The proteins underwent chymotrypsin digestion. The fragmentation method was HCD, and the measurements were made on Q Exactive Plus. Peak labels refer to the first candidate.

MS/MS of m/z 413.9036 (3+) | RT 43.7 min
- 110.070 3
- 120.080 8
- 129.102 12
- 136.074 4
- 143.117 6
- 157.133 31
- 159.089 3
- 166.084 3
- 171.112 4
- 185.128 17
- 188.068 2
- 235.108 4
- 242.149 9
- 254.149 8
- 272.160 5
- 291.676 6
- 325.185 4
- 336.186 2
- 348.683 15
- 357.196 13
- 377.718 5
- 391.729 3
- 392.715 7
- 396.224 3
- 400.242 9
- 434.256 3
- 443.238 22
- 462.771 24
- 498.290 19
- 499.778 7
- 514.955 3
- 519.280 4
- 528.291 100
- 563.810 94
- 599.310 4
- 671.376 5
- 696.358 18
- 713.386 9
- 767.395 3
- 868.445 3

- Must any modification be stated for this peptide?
  Nope.

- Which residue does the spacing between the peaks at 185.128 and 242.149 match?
  Observed difference: 57.021. Matching residue: glycine (G). Residue mass: 57.021.

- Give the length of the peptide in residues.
  12 residues in total.

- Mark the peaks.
  519.280,y4
713.386,y6 +PP
357.196,y6++
392.715,y7++ +A
443.238,y8++ +T
499.778,y9++ +L
528.291,y10++ +G
563.810,y11++ +A
185.128,b2 +IA
242.149,b3 +G
599.310,y5-NH3
696.358,y6-NH3
348.683,y6-NH3++
767.395,y7-NH3
868.445,y8-NH3
157.133,a2
143.117,internal GL-CO
171.112,internal GL
254.149,internal GLT-H2O
272.160,internal GLT

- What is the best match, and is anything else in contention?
  IAGLTAPPGRRM, 0.99

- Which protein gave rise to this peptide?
  Succinate--CoA ligase [ADP/GDP-forming] subunit alpha, mitochondrial (SUCLG1, P53597), residues 286 to 297.